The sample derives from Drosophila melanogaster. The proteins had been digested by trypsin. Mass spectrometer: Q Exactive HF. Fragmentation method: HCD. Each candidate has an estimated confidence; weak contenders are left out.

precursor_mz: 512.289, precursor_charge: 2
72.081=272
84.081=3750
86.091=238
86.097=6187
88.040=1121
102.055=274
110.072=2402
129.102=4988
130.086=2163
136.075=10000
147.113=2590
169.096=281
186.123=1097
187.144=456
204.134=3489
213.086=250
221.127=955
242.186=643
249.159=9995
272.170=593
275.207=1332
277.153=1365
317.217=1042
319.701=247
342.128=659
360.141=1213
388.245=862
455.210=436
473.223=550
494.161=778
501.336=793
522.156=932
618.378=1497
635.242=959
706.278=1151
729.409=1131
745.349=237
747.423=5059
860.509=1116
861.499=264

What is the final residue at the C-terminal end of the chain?
K, lysine.

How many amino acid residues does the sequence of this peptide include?
8 residues long.

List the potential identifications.
1. YIETEIKK (99%)

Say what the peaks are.
136.08 (imm Y); 249.16 (a2); 86.10 (imm L/I); 747.42 (y6); 129.10 (y1-H2O); 84.08 (imm K-NH3); 147.11 (y1); 130.09 (y1-NH3); 618.38 (y5); 277.15 (b2); 275.21 (y2); 360.14 (internal ETE); 729.41 (y6-H2O); 860.51 (y7); 342.13 (internal ETE-H2O); 242.19 (internal IK); 473.22 (internal IETE); 102.06 (imm E)

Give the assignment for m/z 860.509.
m/z 860.509 = y7; the last 7 residues (IETEIKK), charge 1+.

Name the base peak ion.
m/z 136.075 = imm Y; the immonium ion of tyrosine.